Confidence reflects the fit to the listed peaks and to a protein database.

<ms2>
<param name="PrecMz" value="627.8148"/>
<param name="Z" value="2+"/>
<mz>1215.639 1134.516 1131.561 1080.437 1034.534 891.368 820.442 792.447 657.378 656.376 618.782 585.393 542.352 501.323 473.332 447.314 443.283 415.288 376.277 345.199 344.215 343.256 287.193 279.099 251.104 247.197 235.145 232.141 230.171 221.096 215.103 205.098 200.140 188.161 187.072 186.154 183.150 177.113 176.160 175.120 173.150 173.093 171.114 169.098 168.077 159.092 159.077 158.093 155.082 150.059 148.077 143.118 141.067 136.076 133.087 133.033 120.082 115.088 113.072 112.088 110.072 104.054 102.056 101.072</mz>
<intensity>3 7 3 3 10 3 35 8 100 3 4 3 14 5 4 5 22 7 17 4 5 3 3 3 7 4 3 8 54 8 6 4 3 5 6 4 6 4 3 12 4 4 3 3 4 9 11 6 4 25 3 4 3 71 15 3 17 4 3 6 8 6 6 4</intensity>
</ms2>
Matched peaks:
y1 150.059
y2 221.096
b1 287.193
b2 344.215
b3 443.283
b4 542.352
b5 657.378
b6 820.442
b8 1034.534
a3 415.288
a6 792.447
int(DA-CO) 159.077
int(DA) 187.072
int(VD) 215.103
int(DY-CO) 251.104
int(DY) 279.099
imm. M 104.054
imm. Y 136.076
whole tag 230.171
Peptide: (tmt)-GGVVDYVDAM
Posterior probability: 0.99
Molecular formula: C52[13C]4H88N11[15N]O18S
Calculated monoisotopic mass: 1253.6165 Da
Precursor mass error: -1.1 ppm
Cleavages seen: 8 of 9
Protein: DNA-directed RNA polymerase subunit beta (rpoB, Q0K606)
Protein positions: 727-736
Stretches of unproven order: V7-D8

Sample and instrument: Sample source (organism): Cupriavidus necator H16. Experimental condition: strain: H16; material: cells. The proteins underwent trypsin digestion. Instrument used: Q Exactive. Fragments with a clear isotope pattern were recalculated as singly charged ions.